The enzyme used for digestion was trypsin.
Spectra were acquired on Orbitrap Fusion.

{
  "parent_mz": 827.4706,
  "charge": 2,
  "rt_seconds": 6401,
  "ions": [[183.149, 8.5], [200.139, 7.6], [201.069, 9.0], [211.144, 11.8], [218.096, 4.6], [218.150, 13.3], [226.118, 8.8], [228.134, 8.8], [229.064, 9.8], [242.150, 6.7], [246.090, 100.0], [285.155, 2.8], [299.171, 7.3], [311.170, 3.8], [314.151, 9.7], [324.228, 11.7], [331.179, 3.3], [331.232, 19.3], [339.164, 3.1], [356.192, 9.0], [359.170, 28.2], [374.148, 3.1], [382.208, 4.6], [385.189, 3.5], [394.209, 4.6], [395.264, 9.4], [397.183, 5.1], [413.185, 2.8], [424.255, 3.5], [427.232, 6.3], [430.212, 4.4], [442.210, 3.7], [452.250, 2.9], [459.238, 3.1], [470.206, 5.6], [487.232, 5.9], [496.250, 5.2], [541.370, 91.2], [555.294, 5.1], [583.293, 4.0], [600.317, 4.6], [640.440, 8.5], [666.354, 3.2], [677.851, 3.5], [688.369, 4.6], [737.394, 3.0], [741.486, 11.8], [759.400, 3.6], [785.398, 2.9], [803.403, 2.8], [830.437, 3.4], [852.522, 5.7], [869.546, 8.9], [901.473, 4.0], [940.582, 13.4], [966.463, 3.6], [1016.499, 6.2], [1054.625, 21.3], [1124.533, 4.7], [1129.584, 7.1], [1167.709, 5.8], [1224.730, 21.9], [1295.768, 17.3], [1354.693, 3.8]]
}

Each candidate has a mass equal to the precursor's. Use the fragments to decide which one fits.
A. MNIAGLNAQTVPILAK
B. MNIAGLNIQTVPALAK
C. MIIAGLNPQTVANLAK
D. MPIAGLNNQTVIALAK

A fits best. Matched b and y ions by option: 16 for A, 12 for B, 2 for C and 2 for D.

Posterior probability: 99%
Fragment annotation:
mz,ion
183.149,internal PI-CO
200.139,y2-H2O
211.144,internal PI
218.096,a2
218.150,y2
228.134,internal NI
229.064,b2-NH3
242.150,internal IAG
246.090,b2
285.155,internal GLN
299.171,internal NIA
324.228,internal PIL
331.179,a3
331.232,y3
356.192,internal NIAG
395.264,internal PILA
413.185,b4-NH3
427.232,internal LNAQ
430.212,b4
459.238,a5
470.206,b5-NH3
487.232,b5
541.370,y5
583.293,b6-NH3
600.317,b6
640.440,y6
741.486,y7
785.398,b8
852.522,y8-NH3
869.546,y8
940.582,y9
1054.625,y10
1167.709,y11
1224.730,y12
1295.768,y13
Probable second peptide in the scan: DWPQLDAAALTDPSR [z=2] - y7 759.400, y8 830.437, y9 901.473, y10 1016.499, y11 1129.584, y13 1354.693